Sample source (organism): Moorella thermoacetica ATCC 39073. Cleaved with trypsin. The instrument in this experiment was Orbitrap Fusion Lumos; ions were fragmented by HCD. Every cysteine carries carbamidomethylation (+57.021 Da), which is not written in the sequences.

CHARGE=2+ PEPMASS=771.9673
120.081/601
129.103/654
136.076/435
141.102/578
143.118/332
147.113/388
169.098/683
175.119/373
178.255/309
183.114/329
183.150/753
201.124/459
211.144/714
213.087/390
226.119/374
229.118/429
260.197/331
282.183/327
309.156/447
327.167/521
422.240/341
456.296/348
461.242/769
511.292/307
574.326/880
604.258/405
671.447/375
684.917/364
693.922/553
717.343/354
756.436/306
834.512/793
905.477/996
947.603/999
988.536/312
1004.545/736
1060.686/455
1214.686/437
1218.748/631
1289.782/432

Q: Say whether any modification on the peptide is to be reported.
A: No, there is none to report.

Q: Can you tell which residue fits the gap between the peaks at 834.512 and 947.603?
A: The residue matching the gap of 113.091 is leucine or isoleucine (L/I), residue mass 113.084.

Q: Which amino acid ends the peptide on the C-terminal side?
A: Lysine, symbol K.

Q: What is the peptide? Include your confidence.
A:
* GVPAGTILYALGVALK (very strong)

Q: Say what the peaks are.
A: a_2 = 129.103; imm Y = 136.076; y_1 = 147.113; internal-PAG = 226.119; y_2 = 260.197; internal-PAGT = 327.167; y_7 = 671.447; y_14-H2O^2 = 684.917; y_14^2 = 693.922; y_8 = 834.512; y_9 = 947.603; y_10 = 1060.686; y_12 = 1218.748; y_13 = 1289.782

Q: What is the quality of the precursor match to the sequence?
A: Theory gives m/z 771.9663; the error is then +1.3 ppm.